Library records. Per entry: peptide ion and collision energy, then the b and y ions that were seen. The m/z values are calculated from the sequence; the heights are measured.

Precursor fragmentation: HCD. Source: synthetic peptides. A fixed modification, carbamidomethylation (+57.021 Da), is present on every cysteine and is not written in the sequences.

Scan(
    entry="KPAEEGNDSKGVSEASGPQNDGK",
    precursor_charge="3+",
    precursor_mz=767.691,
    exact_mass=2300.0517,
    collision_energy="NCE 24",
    peakList={204.1343: (0.284, "y2"), 606.7964: (0.448, "b12(2+)"), 714.8337: (0.310, "b14(2+)"), 715.3369: (1.000, "y7"), 730.8524: (0.537, "y15(2+)"), 750.3522: (0.598, "b15(2+)"), 793.8683: (0.268, "b16(2+)"), 802.3690: (0.672, "y8"), 841.3687: (0.357, "b8"), 873.4061: (0.414, "y9"), 928.4007: (0.408, "b9"), 1038.4592: (0.239, "y21(2+)"), 1049.4696: (0.336, "b21(2+)"), 1086.9856: (0.454, "y22(2+)"), 1089.4807: (0.567, "y11"), 1245.5706: (0.321, "y13")}
)

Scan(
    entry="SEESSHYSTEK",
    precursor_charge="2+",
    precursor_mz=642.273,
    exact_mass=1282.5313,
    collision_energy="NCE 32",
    peakList={147.1128: (0.452, "y1"), 217.0819: (1.000, "b2"), 276.1554: (0.096, "y2"), 346.1245: (0.122, "b3"), 377.2031: (0.096, "y3"), 382.6823: (0.082, "y6(2+)"), 464.2351: (0.255, "y4"), 534.2357: (0.332, "y9(2+)"), 598.7570: (0.102, "y10(2+)"), 627.2985: (0.440, "y5"), 657.2474: (0.080, "b6"), 764.3574: (0.293, "y6"), 820.3108: (0.109, "b7"), 851.3893: (0.339, "y7"), 907.3428: (0.075, "b8"), 938.4214: (0.755, "y8"), 1067.4640: (0.549, "y9"), 1137.4331: (0.244, "b10")}
)

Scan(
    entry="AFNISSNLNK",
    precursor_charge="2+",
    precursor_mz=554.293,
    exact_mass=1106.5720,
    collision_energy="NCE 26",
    peakList={147.1128: (0.044, "y1"), 219.1128: (0.302, "b2"), 261.1557: (0.098, "y2"), 333.1557: (0.432, "b3"), 374.2398: (0.027, "y3"), 388.2191: (0.008, "y7(2+)"), 445.2405: (0.075, "y8(2+)"), 446.2398: (0.090, "b4"), 488.2827: (0.054, "y4"), 518.7747: (0.064, "y9(2+)"), 533.2719: (0.056, "b5"), 575.3148: (0.343, "y5"), 662.3468: (1.000, "y6"), 775.4308: (0.304, "y7"), 847.4308: (0.025, "b8"), 889.4738: (0.713, "y8"), 961.4738: (0.019, "b9"), 1036.5422: (0.018, "y9")}
)

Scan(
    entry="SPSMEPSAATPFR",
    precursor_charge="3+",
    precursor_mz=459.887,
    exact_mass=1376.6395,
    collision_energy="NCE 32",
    peakList={175.1190: (0.557, "y1"), 185.0921: (0.994, "b2"), 210.1237: (0.328, "y3(2+)"), 260.6476: (0.133, "y4(2+)"), 272.1241: (0.229, "b3"), 322.1874: (0.180, "y2"), 403.1646: (0.109, "b4"), 419.2401: (1.000, "y3"), 520.2878: (0.364, "y4"), 532.2072: (0.714, "b5"), 591.3250: (0.453, "y5"), 629.2599: (0.136, "b6"), 716.2920: (0.071, "b7"), 749.3940: (0.079, "y7"), 846.4468: (0.064, "y8")}
)

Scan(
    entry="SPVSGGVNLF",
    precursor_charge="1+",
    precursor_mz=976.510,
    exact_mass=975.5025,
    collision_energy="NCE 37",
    peakList={166.0863: (0.048, "y1"), 185.0921: (0.810, "b2"), 279.1703: (0.087, "y2"), 284.1605: (1.000, "b3"), 371.1925: (0.283, "b4"), 393.2133: (0.015, "y3"), 428.2140: (0.092, "b5"), 485.2354: (0.509, "b6"), 584.3038: (0.194, "b7"), 698.3468: (0.086, "b8"), 811.4308: (0.013, "b9")}
)

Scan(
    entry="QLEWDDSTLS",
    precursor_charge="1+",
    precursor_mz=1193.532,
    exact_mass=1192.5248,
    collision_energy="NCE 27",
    peakList={242.1499: (0.454, "b2"), 371.1925: (1.000, "b3"), 557.2719: (0.272, "b4"), 672.2988: (0.326, "b5"), 787.3257: (0.562, "b6"), 823.3469: (0.283, "y7"), 874.3577: (0.224, "b7"), 975.4054: (0.249, "b8"), 1088.4895: (0.315, "b9")}
)

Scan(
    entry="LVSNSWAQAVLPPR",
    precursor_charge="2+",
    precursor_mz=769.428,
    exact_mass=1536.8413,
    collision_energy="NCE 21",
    peakList={175.1190: (0.012, "y1"), 213.1598: (0.047, "b2"), 272.1717: (0.017, "y2"), 300.1918: (0.013, "b3"), 369.2245: (1.000, "y3"), 414.2347: (0.012, "b4"), 482.3085: (0.163, "y4"), 501.2667: (0.031, "b5"), 581.3770: (0.047, "y5"), 652.4141: (0.058, "y6"), 663.3517: (0.064, "y12(2+)"), 687.3461: (0.031, "b6"), 712.8859: (0.004, "y13(2+)"), 758.3832: (0.017, "b7"), 780.4727: (0.079, "y7"), 851.5098: (0.135, "y8"), 886.4418: (0.025, "b8"), 957.4789: (0.085, "b9"), 1037.5891: (0.074, "y9"), 1056.5472: (0.140, "b10"), 1124.6211: (0.050, "y10"), 1169.6313: (0.326, "b11"), 1238.6641: (0.016, "y11"), 1266.6841: (0.003, "b12"), 1325.6960: (0.067, "y12")}
)

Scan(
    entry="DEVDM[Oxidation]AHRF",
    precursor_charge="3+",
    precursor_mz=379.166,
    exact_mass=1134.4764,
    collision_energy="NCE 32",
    peakList={166.0863: (0.210, "y1"), 230.1268: (0.155, "y3(2+)"), 245.0768: (0.285, "b2"), 265.6453: (0.198, "y4(2+)"), 322.1874: (0.477, "y2"), 339.1630: (0.254, "y5(2+)"), 396.6765: (0.571, "y6(2+)"), 446.2107: (0.108, "y7(2+)"), 459.1722: (0.073, "b4"), 459.2463: (0.850, "y3"), 530.2834: (1.000, "y4"), 677.3188: (0.138, "y5"), 792.3458: (0.305, "y6")}
)

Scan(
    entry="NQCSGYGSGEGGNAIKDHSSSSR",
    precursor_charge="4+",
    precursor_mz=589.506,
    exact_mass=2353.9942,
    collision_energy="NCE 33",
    peakList={175.1190: (0.338, "y1"), 243.1088: (0.300, "b2"), 388.1701: (0.053, "y7(2+)"), 403.1394: (0.115, "b3"), 436.2150: (0.090, "y4"), 439.2165: (0.112, "y13(3+)"), 452.2176: (0.078, "y8(2+)"), 501.2379: (0.269, "y15(3+)"), 508.7596: (0.076, "y9(2+)"), 523.2471: (0.256, "y5"), 530.2485: (0.077, "y16(3+)"), 544.2782: (0.120, "y10(2+)"), 549.2557: (0.170, "y17(3+)"), 601.2996: (0.119, "y11(2+)"), 622.6172: (0.065, "y19(3+)"), 629.8104: (0.160, "y12(2+)"), 651.6279: (0.120, "y20(3+)"), 658.3211: (1.000, "y13(2+)"), 660.3060: (0.212, "y6"), 704.9715: (0.075, "y21(3+)"), 722.8424: (0.139, "y14(2+)"), 751.3531: (0.449, "y15(2+)"), 775.3329: (0.157, "y7"), 794.8691: (0.257, "y16(2+)"), 823.3799: (0.548, "y17(2+)"), 903.4279: (0.160, "y8"), 933.4222: (0.109, "y19(2+)")}
)

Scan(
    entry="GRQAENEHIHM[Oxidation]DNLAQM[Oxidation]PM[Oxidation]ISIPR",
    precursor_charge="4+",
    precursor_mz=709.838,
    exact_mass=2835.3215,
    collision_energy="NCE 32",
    peakList={175.1190: (0.330, "y1"), 207.1164: (0.088, "b4(2+)"), 272.1717: (0.506, "y2"), 385.2558: (0.183, "y3"), 415.2336: (0.533, "y7(2+)"), 461.7099: (0.442, "b8(2+)"), 472.2878: (0.682, "y4"), 478.8775: (0.115, "b12(3+)"), 516.8918: (0.687, "b13(3+)"), 518.2520: (0.178, "b9(2+)"), 542.2681: (0.094, "b5"), 554.5865: (0.114, "b14(3+)"), 585.3719: (0.728, "y5"), 586.7814: (0.424, "b10(2+)"), 656.3110: (0.116, "b6"), 660.2991: (0.210, "b11(2+)"), 732.4073: (0.122, "y6"), 774.8340: (1.000, "b13(2+)"), 785.3536: (0.508, "b7"), 829.4600: (0.917, "y7"), 831.3761: (0.271, "b14(2+)"), 832.3874: (0.264, "y21(3+)"), 832.8939: (0.143, "y14(2+)"), 866.8947: (0.266, "b15(2+)"), 922.4126: (0.249, "b8"), 930.9240: (0.226, "b16(2+)"), 1035.4966: (0.355, "b9")}
)

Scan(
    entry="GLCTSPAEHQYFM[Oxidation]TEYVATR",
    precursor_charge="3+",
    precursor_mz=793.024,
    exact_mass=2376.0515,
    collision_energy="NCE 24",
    peakList={171.1128: (0.118, "b2"), 175.1190: (0.072, "y1"), 331.1435: (0.212, "b3"), 347.2037: (0.088, "y3"), 609.3355: (0.149, "y5"), 738.3781: (0.067, "y6"), 781.3588: (0.135, "y12(2+)"), 839.4258: (0.161, "y7"), 929.9250: (1.000, "y15(2+)"), 973.4411: (0.560, "y16(2+)"), 986.4612: (0.097, "y8"), 1015.9348: (0.062, "b17(2+)"), 1023.9649: (0.590, "y17(2+)"), 1103.9802: (0.354, "y18(2+)")}
)

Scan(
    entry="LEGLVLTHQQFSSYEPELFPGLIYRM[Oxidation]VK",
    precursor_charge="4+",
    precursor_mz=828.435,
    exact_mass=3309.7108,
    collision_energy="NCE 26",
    peakList={147.1128: (0.023, "y1"), 243.1339: (0.828, "b2"), 246.1812: (0.010, "y2"), 300.1554: (0.463, "b3"), 413.2362: (0.182, "y6(2+)"), 413.2395: (0.182, "b4"), 496.2822: (0.010, "b9(2+)"), 512.3079: (0.107, "b5"), 526.9619: (0.282, "y13(3+)"), 546.8154: (0.290, "y9(2+)"), 549.3177: (0.010, "y4"), 560.3115: (0.073, "b10(2+)"), 620.3495: (0.163, "y10(2+)"), 633.8457: (0.049, "b11(2+)"), 676.8916: (0.080, "y11(2+)"), 712.3810: (0.092, "y5"), 720.8777: (0.024, "b13(2+)"), 726.4396: (0.007, "b7"), 741.4129: (0.045, "y12(2+)"), 789.9393: (1.000, "y13(2+)"), 802.4094: (0.015, "b14(2+)"), 825.4651: (0.026, "y6"), 854.4606: (0.176, "y14(2+)"), 862.4334: (0.068, "y21(3+)"), 866.9307: (0.056, "b15(2+)"), 896.1160: (0.077, "y22(3+)"), 915.4570: (0.022, "b16(2+)"), 933.8107: (0.186, "y23(3+)"), 935.9922: (0.107, "y15(2+)"), 966.8335: (0.220, "y24(3+)"), 979.5082: (0.107, "y16(2+)"), 991.5571: (0.045, "b9"), 995.5707: (0.018, "y8"), 1004.5281: (0.034, "y25(3+)"), 1023.0242: (0.150, "y17(2+)"), 1023.5353: (0.673, "y26(3+)"), 1066.5496: (0.087, "y27(3+)"), 1092.6234: (0.260, "y9"), 1096.5585: (0.059, "y18(2+)"), 1119.6157: (0.042, "b10"), 1160.5878: (0.030, "y19(2+)"), 1224.6171: (0.027, "y20(2+)"), 1239.6918: (0.049, "y10"), 1266.6841: (0.030, "b11"), 1293.1465: (0.015, "y21(2+)"), 1343.6703: (0.018, "y22(2+)"), 1352.7759: (0.010, "y11"), 1578.8712: (0.027, "y13"), 1732.8541: (0.017, "b15")}
)